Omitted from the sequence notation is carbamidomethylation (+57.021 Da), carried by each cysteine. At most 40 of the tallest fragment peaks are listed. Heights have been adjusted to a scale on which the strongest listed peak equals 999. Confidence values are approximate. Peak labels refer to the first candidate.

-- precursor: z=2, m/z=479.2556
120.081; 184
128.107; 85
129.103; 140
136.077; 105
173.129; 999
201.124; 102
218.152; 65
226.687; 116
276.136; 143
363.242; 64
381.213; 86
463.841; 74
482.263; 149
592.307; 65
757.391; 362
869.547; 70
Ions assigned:
y2: 218.15
y3: 381.21
y4: 482.26
y6: 757.39
b2: 201.12
y1-H2O: 129.10
y5-H2O: 592.31
a2: 173.13
internal FQ: 276.14
F immonium: 120.08
Y immonium: 136.08
Putative peptide: TVFQTYAK 99%
Mods: none | Chemical formula: C45H68N10O13 | Intensity explained: 85% | Bonds covered: 4 of 7 | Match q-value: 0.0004 | Observed mass: 956.497 Da

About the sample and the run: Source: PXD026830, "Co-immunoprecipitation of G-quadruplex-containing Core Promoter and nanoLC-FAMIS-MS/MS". Sample organism: Homo sapiens. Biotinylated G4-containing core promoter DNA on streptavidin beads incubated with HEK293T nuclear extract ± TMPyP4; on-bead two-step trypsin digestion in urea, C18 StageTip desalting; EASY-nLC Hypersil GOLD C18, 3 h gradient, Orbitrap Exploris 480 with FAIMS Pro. The sample: strain: HEK293T; material: nuclear extract; extract: pull-down with biotinylated G4-containing core promoter DNA; treatment: TMPyP4; dose: 20 µM. For digestion, trypsin was used. Fragmentation by HCD; spectra measured on Orbitrap Exploris 480.